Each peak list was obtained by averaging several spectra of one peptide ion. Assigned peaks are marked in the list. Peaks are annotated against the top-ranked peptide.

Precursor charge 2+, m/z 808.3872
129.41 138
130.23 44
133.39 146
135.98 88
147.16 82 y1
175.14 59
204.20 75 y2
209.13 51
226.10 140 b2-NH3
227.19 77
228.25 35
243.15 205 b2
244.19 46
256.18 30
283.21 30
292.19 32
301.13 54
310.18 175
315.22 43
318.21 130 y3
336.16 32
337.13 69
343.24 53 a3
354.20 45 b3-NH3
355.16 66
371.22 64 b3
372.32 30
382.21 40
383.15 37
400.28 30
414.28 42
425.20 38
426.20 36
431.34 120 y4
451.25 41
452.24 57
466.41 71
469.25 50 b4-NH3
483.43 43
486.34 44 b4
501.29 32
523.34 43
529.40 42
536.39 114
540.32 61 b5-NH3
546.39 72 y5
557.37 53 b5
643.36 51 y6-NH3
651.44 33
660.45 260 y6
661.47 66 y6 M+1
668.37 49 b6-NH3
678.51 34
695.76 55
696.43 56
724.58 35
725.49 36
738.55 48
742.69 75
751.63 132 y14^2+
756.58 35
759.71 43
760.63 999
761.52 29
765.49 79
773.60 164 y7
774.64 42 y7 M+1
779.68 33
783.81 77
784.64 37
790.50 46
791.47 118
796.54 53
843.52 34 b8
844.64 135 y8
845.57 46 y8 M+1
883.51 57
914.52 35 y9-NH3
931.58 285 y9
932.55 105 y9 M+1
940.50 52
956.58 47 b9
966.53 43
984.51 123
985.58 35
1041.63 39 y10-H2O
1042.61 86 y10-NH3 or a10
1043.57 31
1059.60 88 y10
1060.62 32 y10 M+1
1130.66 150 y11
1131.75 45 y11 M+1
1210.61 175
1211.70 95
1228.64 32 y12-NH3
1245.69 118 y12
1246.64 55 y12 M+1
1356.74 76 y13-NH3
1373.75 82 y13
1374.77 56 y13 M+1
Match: NQQDAQSAINDLNGK
Confidence in the match: very strong
PTMs: none; Formula: C64H106N22O27; Calculated monoisotopic mass: 1614.7598 Da; Bonds covered: 14 of 14; Order taken from the database: none

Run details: The analysed material came from Zea mays. Which fragmentation method? HCD. Fragment m/z values are accurate only to about 0.5.